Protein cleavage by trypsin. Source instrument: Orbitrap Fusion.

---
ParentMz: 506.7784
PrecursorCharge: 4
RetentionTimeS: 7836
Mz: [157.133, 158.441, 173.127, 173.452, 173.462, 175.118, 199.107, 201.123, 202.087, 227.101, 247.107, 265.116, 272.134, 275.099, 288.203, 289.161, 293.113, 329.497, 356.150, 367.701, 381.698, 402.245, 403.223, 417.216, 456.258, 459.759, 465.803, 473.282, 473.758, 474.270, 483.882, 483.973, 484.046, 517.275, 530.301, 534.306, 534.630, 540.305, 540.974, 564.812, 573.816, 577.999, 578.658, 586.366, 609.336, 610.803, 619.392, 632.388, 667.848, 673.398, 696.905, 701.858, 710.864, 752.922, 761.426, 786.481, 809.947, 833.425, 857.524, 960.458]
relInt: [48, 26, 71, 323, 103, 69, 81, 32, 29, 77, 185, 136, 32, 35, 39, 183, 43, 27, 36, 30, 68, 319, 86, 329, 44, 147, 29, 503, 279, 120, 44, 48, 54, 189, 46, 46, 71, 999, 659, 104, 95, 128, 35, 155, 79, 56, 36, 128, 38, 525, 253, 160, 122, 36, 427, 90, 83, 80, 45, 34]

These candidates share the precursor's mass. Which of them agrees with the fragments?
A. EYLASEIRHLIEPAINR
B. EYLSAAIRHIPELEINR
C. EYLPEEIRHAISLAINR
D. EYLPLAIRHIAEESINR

C, peptide EYLPEEIRHAISLAINR. Matched b and y ions: 8 for A, 7 for B, 15 for C and 8 for D.

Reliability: almost certain, 99%
Peak identities: internal-IS-CO 173.13, y1 175.12, internal-PE-CO 199.11, internal-IS 201.12, internal-PE 227.10, a2 265.12, y2-NH3 272.13, b2-H2O 275.10, y2 289.16, b2 293.11, y3 402.25, y4-NH3 456.26, y4 473.28, y14^3 540.31, y15^3 578.00, y5 586.37, b10-H2O^2 610.80, y11^2 632.39, y6 673.40, y12^2 696.91, b12-H2O^2 710.86, y13^2 761.43, y7 786.48, y14^2 809.95, y8 857.52